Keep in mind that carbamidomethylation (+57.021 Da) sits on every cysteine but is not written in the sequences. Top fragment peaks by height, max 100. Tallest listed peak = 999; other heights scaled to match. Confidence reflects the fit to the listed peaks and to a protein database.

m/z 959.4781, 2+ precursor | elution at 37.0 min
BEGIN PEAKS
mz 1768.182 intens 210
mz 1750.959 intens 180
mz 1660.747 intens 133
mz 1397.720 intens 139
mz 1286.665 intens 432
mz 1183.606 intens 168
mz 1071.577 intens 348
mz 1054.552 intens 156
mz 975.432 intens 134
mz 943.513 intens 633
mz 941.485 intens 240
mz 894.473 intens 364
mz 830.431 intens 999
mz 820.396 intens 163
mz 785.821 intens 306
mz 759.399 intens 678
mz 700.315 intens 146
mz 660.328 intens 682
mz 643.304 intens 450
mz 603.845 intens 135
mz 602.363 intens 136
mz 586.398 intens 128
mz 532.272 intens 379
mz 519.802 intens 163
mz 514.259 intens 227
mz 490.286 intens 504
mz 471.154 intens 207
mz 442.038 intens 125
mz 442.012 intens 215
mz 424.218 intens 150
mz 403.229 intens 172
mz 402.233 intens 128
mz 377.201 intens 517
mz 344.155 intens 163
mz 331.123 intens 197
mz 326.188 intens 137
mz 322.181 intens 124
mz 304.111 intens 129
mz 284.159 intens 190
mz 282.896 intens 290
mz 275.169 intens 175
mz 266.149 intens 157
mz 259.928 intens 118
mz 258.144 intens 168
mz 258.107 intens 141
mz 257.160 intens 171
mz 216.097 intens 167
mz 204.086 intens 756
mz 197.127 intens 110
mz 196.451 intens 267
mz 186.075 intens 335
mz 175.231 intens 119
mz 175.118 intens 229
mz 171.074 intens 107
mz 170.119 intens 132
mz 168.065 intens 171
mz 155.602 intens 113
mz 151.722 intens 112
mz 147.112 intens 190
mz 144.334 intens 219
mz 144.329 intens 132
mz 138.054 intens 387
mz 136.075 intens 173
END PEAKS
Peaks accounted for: 147.112 y1 | 275.169 y2 | 403.229 y3 | 532.272 y4 | 660.328 y5 | 759.399 y6 | 830.431 y7 | 943.513 y8 | 1071.577 y9 | 1286.665 y11 | 975.432 b9 | 257.160 y2-H2O | 258.144 y2-NH3 | 514.259 y4-H2O | 643.304 y5-NH3 | 1054.552 y9-NH3 | 284.159 b3-H2O | 304.111 TSD internal | 331.123 SDQ internal | 344.155 QSQ internal
Top hit: LSTSDQSQQLAVQEQQK (99%)
Modified residues: none | Elemental formula: C78H132N24O32 | Precursor error: -1.2 ppm | Bonds covered: 10 of 16 | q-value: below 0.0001 | From protein: Protein strawberry notch homolog 1 (SBNO1, A0A671VHE1) | Organism: Sparus aurata | Measured neutral mass: 1916.942 Da | Residues the ladder does not order: L1-Q6, S7-Q8

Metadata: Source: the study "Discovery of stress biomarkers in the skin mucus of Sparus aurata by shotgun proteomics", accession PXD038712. organism=Sparus aurata. The sample: material: skin mucus; treatment: hypoxia. Cleaved with trypsin. Acquired on Q Exactive.